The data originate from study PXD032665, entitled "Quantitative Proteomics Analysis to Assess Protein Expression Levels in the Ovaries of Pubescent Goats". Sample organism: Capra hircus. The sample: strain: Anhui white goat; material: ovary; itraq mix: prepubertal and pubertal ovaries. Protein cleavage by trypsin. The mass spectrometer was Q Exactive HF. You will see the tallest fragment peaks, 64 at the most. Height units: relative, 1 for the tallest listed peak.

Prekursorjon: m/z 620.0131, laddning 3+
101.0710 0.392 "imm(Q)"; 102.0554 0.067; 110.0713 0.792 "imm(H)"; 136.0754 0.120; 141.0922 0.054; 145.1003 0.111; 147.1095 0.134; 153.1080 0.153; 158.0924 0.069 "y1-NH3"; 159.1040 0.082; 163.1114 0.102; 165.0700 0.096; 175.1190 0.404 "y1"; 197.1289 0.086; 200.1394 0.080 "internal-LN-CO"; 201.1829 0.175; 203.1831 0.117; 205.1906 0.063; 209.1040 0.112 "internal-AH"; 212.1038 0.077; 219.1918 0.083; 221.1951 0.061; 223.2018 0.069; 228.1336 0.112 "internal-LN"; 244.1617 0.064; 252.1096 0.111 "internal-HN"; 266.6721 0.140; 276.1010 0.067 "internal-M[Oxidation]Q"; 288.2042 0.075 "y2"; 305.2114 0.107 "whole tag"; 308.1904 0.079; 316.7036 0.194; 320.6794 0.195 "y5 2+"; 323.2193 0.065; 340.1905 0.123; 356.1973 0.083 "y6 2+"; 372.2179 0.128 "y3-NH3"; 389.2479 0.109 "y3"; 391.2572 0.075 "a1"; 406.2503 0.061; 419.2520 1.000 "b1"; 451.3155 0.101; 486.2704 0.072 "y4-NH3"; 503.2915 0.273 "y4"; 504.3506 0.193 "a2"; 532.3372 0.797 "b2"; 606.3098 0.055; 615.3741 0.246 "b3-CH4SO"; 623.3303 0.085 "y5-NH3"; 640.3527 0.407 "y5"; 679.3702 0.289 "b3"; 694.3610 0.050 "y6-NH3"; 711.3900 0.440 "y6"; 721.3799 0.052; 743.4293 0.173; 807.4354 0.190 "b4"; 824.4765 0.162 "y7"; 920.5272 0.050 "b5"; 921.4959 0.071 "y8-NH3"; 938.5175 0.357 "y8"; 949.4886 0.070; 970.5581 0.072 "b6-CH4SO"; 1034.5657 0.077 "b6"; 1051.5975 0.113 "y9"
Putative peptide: [iTRAQ8plex]-NLM[Oxidation]QLNLAHNTLR (confidence 99%)
PTMs: an iTRAQ 8-plex tag on the N-terminus and oxidation on M3 | Mass error: -1.2 ppm | Cleavages seen: 12 of 12 | Species: Capra hircus | Measured neutral mass: 1857.017 Da